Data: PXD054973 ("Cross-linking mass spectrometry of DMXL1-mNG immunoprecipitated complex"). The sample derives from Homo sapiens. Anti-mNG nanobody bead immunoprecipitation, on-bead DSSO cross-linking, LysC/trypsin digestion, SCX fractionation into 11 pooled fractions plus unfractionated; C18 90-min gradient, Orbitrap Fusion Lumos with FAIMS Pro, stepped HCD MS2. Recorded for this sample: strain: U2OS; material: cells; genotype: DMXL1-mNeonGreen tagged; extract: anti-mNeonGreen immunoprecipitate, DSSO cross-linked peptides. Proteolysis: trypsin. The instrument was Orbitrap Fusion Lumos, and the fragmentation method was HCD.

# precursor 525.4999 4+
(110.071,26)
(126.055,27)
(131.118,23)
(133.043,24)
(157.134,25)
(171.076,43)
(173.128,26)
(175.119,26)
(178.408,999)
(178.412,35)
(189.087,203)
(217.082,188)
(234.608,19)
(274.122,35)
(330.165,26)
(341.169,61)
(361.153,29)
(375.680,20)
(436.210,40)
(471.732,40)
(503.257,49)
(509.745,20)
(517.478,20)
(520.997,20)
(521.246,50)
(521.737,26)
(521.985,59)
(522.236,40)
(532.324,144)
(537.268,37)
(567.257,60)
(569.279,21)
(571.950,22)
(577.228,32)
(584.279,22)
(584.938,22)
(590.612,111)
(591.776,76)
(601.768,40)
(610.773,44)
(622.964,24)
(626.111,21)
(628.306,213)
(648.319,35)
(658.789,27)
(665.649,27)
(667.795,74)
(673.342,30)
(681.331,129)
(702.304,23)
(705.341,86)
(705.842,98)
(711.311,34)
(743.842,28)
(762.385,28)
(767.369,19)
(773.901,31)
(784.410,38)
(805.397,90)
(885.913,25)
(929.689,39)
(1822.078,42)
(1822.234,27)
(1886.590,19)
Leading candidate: SELC(cam)SLNINM(ox)HHDPFLR
How sure: fairly confident, 90%
Alternative assignments: SELC(cam)SLNINMH(ox)HDPFLR - doubtful, 5%
Same sequence; the site is what is uncertain.
Modifications: carbamidomethylation on C4 and oxidation on M10
Monoisotopic mass: 2097.9724 Da
Intensity explained: 39%
Species: Homo sapiens
Peptide ends: one end was not made by the enzyme
Stretches of unproven order: S1-E2, N9-H11, H12-D13, P14-L16
What each peak is (best match): y1+ +R at 175.119; y4+ +PFL at 532.324; y6+ +HD at 784.410; y9++ +NM(ox)H at 591.776; y10++ +I at 648.319; y11++ +N at 705.341; y13++ +SL at 805.397; y13+++ at 537.268; y14+++ +C(cam) at 590.612; y15+++ +L at 628.306; b2+ +SE at 217.082; b3+ +L at 330.165; b5+ +C(cam)S at 577.228; y11-CH4SO++ at 673.342; a2+ at 189.087; p-H2O++++ at 520.997; p-NH3++++ at 521.246; internal LC(cam)S at 361.153; immonium H at 110.071; immonium C(cam) at 133.043; y11++ isotope at 705.842